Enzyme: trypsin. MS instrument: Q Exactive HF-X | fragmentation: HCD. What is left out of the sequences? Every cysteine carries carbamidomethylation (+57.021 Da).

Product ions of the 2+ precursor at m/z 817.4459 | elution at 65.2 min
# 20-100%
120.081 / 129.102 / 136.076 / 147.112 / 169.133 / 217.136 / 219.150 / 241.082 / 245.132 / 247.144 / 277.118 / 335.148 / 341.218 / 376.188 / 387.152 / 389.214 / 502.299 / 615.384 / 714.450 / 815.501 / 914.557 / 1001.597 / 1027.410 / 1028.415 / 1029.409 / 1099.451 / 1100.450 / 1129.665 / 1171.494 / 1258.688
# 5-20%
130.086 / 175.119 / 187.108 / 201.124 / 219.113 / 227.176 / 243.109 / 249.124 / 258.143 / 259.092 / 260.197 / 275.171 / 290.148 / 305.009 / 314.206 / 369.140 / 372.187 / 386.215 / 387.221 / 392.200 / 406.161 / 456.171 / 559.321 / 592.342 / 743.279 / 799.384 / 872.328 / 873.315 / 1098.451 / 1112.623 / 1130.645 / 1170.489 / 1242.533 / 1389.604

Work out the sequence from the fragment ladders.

The precursor's neutral mass is 1632.877 Da, given m/z 817.4459 and charge 2+.

In the y series, reading runs from the C-terminus and begins at water plus a proton (19.018):
y1 147.112: +128.094 = K
y2 275.171: +128.059 = Q
y3 389.214: +114.043 = N
y4 502.299: +113.085 = L/I
y5 615.384: +113.085 = L/I
y6 714.450: +99.066 = V
y7 815.501: +101.051 = T
y8 914.557: +99.056 = V
y9 1001.597: +87.040 = S
y10 1129.665: +128.068 = Q
y11 1258.688: +129.023 = E
Subtracting the last y ion from MH+: 375.20 = residues not identified by this step

b-ion ladder, read starting at the N-terminus, from a single proton (1.007):
b2 247.144: +246.137 = maybe F + V; order not shown
b3 376.188: +129.044 = E

Sequence with mass gaps: [246.137]EEQSVTVLLNQK. L stands for leucine or isoleucine, which have the same mass.

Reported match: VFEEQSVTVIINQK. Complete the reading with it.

246.137: VF, 246.137 by calculation
Whole peptide: calculated 1632.872 Da, measured 1632.877.

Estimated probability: 0.99
Fragment assignments: 120.081 -> imm. F, 219.150 -> a2+, 247.144 -> b2+, 815.501 -> y7+, 389.214 -> y3+, 502.299 -> y4+, 615.384 -> y5+, 1001.597 -> y9+, 277.118 -> internal FE, 376.188 -> b3+, 129.102 -> y1-H2O+, 147.112 -> y1+, 1129.665 -> y10+, 714.450 -> y6+, 387.152 -> internal EEQ, 1258.688 -> y11+, 341.218 -> internal IIN, 241.082 -> internal EE-H2O, 914.557 -> y8+, 372.187 -> y3-NH3+, 387.221 -> internal SVTV, 259.092 -> internal EE, 201.124 -> internal VT, 406.161 -> internal FEE, 369.140 -> internal EEQ-H2O, 249.124 -> internal FE-CO, 1112.623 -> y10-NH3+, 243.109 -> internal NQ, 275.171 -> y2+, 227.176 -> internal II, 258.143 -> y2-NH3+, 130.086 -> y1-NH3+, 187.108 -> internal SV, 314.206 -> internal TVI